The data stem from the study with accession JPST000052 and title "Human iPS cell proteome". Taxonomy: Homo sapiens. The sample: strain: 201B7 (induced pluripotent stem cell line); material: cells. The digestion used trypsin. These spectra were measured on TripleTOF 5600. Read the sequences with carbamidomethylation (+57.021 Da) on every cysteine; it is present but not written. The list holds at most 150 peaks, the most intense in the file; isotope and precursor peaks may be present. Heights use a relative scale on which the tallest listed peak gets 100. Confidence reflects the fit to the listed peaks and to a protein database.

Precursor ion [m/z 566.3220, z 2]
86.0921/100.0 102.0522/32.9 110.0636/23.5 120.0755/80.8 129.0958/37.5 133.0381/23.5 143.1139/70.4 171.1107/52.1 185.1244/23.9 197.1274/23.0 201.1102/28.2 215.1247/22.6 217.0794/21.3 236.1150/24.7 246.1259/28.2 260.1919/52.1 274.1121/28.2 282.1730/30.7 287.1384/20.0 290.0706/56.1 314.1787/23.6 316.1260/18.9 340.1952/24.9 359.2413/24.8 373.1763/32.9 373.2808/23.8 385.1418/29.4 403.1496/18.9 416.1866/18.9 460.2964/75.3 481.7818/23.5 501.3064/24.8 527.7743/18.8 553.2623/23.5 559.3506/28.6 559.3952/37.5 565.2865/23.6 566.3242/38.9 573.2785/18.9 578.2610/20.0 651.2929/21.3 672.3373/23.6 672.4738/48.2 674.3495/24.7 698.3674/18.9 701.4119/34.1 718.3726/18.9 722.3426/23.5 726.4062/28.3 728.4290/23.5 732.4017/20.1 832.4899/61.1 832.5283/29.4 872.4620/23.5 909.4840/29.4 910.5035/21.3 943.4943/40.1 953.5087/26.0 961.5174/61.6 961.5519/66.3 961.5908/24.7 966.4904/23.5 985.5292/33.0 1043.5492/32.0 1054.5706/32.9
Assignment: GLECLVSILK
P(correct): 99%
Modified residues: only the fixed ones
Molecular formula: C50H90N12O15S
Calculated monoisotopic mass: 1130.6369 Da
Neutral mass: 1130.629 Da
Annotated peaks: b2 171.1107, y2 260.1919, y3 373.2808, precursor^2+ 566.3242, b5 573.2785, b6 672.3373, y6 672.4738, y7 832.4899, b8 872.4620, y8 961.5519, b9 985.5292